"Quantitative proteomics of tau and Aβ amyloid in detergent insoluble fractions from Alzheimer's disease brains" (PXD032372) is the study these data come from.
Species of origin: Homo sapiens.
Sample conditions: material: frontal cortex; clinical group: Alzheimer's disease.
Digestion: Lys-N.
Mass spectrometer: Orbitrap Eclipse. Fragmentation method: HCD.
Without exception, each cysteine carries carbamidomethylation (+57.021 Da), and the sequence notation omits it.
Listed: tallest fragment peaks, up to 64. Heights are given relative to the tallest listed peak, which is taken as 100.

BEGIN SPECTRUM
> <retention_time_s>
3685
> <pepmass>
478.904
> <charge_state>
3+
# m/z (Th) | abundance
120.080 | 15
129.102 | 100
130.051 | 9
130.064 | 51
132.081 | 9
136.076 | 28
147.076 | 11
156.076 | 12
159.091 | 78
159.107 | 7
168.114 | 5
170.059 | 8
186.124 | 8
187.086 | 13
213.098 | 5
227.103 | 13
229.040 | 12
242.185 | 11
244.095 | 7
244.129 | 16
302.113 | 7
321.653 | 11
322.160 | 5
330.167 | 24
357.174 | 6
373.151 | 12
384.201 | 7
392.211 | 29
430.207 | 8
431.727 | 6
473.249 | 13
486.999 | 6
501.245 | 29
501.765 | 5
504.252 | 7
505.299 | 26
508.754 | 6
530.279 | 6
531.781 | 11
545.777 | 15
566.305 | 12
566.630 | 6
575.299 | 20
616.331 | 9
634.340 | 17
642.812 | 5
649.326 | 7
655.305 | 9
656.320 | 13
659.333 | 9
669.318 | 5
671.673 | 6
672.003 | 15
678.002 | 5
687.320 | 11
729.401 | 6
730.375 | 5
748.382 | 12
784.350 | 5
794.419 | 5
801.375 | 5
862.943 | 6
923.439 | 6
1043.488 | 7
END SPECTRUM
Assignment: KWDAWNELKGTS (very high)
PTMs: none; Chemical formula: C65H95N17O20; Explained intensity: 35%; Bond coverage: 6 of 11; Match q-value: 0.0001; Source protein: Acyl-CoA-binding protein (DBI, P07108); Precursor neutral mass: 1433.690 Da
Fragment assignments:
392.211	y4
505.299	y5
634.340	y6
748.382	y7
430.207	b3
501.245	b4
687.320	b5
801.375	b6
1043.488	b8
616.331	y6-H2O
730.375	y7-H2O
669.318	b5-H2O
784.350	b6-NH3
656.320	b11-H2O²⁺
473.249	a4
659.333	a5
357.174	internal NEL
373.151	internal WDA
159.091	imm(W)